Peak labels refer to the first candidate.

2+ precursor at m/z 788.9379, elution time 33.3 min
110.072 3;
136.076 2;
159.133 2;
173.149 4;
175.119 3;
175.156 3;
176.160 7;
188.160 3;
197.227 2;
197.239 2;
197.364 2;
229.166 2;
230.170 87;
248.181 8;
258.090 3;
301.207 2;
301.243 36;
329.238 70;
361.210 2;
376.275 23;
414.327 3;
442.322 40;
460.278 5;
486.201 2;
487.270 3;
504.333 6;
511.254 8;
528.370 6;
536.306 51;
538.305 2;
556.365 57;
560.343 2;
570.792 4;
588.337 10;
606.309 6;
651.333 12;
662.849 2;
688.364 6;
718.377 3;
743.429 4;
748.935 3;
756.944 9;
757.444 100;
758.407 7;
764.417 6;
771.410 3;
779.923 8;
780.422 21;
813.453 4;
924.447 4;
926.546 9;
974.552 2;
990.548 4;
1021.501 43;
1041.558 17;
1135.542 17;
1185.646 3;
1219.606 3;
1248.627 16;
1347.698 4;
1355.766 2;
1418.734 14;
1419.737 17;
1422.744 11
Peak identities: y1 +K[TMT6plex] (376.275); y2 +C[Carbamidomethyl] (536.306); y3 +D (651.333); y4 +I (764.417); y5 +C[Carbamidomethyl] (924.447); y6 +P (1021.501); y6++ (511.254); y7 +N (1135.542); y8 +L (1248.627); b1 +[TMT6plex]-V (329.238); b2 +L (442.322); b3 +N (556.365); b5 +PC[Carbamidomethyl] (813.453); b7 +ID (1041.558); a1 (301.243); a2 (414.327); a3 (528.370); prec-H2O++ (779.923); prec-NH3++ (780.422); internal-PC[Carbamidomethyl] (258.090); internal-PC[Carbamidomethyl]ID (486.201); intact tag (230.170)
Suggested sequence: [TMT6plex]-VLNPC[Carbamidomethyl]IDC[Carbamidomethyl]K[TMT6plex]
Probability correct: 0.99
PTMs: a TMT 6/10/11-plex tag on the N-terminus, carbamidomethylation on C5, carbamidomethylation on C8 and a TMT 6/10/11-plex tag on K9 | Calculated mass: 1575.8519 Da | Error: +5.9 ppm | Share of listed intensity explained: 64% | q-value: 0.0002 | Source protein: DUF814 domain-containing protein (DQK91_19960, A0A6P1ZAX1) | Location: 80-88 | Organism: Oceanidesulfovibrio marinus | Observed mass: 1575.861 Da | Residues the ladder does not order: none

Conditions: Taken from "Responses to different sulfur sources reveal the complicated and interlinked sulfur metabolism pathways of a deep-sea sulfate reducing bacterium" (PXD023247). The sample under study is from Oceanidesulfovibrio marinus. Sample conditions: run type: fraction series; strain: CS1; material: cells. Digestion: trypsin. Instrument: Q Exactive Plus, HCD.